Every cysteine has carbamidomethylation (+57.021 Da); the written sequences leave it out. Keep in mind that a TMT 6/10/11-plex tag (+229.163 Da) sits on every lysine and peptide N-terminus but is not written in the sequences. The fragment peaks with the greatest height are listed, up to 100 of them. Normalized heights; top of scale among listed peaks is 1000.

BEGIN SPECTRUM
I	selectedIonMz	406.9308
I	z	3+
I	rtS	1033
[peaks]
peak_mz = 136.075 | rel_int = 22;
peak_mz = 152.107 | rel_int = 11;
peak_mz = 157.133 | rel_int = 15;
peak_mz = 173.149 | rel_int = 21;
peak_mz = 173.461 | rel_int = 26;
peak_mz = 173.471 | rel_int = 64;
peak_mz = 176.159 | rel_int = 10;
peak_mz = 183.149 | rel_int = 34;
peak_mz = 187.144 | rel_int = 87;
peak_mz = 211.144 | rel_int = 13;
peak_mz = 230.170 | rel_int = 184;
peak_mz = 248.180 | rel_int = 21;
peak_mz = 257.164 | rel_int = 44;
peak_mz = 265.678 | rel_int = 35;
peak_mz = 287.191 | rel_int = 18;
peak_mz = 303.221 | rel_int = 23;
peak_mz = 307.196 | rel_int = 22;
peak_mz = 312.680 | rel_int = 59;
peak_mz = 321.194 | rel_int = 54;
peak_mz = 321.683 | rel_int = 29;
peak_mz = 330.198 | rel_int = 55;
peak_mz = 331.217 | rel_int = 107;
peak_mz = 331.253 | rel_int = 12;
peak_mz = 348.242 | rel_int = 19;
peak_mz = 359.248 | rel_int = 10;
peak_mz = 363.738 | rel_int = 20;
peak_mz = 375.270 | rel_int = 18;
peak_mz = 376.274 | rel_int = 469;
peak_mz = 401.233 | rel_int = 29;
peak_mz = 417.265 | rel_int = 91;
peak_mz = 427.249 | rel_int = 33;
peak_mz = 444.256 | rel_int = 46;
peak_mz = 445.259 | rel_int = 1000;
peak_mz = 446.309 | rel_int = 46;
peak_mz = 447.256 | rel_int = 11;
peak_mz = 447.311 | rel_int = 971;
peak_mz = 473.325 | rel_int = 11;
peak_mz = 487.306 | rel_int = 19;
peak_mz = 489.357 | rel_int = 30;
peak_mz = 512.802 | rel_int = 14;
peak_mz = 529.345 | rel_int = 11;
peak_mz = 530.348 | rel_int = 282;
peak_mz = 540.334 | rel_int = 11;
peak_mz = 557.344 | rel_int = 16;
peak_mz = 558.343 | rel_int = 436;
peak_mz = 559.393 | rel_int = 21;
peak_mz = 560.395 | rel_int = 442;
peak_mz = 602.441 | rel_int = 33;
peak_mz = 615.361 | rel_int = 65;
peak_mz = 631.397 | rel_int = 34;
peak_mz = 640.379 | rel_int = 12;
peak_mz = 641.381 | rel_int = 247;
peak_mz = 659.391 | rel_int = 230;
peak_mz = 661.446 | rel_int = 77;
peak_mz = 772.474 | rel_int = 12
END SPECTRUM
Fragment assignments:
376.274 y1
447.311 y2
560.395 y3
661.446 y4
331.217 b1
445.259 b2
558.343 b3
659.391 b4
772.474 b5
359.248 y1-17
427.249 b2-18
540.334 b3-18
641.381 b4-18
303.221 a1
417.265 a2
530.348 a3
631.397 a4
230.170 whole tag
Proposed sequence: TNITIAK
How sure: 99%
Next best: none close
Molecular formula: C49[13C]8H101N11[15N]2O15 | Monoisotopic mass: 1217.7749 Da | Precursor mass error: -3.6 ppm | Explained intensity: 81% | Organism: Chaetomium thermophilum | Measured neutral mass: 1217.771 Da

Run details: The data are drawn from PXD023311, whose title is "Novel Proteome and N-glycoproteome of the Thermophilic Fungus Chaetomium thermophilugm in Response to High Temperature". Species sampled: Thermochaetoides thermophila. The sample: strain: CGMCC 3.17990; material: mycelium; medium: CCM medium; time: 3 days growth; temperature: 30, 50 and 55 °C mixed in one TMT set; fraction: 2. Proteolysis was carried out with trypsin. Mass spectrometer Q Exactive Plus, fragmentation HCD.